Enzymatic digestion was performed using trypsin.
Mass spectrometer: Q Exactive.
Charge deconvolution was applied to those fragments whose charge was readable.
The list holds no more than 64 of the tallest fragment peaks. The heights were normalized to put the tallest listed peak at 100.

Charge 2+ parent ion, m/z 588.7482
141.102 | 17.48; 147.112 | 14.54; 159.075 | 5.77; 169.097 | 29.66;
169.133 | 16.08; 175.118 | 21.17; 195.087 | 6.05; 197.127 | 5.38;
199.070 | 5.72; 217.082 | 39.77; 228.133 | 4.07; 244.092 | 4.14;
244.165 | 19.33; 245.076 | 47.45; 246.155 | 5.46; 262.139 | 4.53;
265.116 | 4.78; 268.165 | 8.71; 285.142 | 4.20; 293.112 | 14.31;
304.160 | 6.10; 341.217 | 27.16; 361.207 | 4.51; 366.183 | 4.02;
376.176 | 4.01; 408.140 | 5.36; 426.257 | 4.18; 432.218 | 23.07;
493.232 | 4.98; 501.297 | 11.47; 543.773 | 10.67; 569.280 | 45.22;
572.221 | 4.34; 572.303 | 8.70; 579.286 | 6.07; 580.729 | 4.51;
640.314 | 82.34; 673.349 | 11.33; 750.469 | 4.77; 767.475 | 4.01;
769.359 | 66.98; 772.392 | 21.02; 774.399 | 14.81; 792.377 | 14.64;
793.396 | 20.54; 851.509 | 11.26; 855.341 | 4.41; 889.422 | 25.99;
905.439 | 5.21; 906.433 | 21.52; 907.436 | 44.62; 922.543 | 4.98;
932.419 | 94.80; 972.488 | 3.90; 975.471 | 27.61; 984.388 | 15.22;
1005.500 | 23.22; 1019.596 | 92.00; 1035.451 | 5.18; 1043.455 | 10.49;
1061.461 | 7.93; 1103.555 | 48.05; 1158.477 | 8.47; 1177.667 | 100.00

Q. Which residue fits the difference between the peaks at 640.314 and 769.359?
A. gap=129.045; residue=glutamate (E); residue mass=129.043

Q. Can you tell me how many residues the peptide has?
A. 9 amino acid residues.

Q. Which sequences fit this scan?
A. DEYEAHQER
Match confidence: secure
Other contenders: none close

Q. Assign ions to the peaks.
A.
175.118,y1
217.082,a2
245.076,b2
285.142,y4++
304.160,y2
376.176,y6-H2O++
408.140,b3
432.218,y3
569.280,y4
640.314,y5
769.359,y6
932.419,y7
1043.455,y8-H2O
1061.461,y8

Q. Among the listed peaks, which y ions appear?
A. y1, y2, y3, y4, y5, y6, y7 and y8.

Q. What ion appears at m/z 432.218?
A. m/z 432.218: y3, the last 3 residues (QER), charge 1+.

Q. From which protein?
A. E3 ubiquitin-protein ligase RING2 (RNF2, Q99496), residues 118 to 126.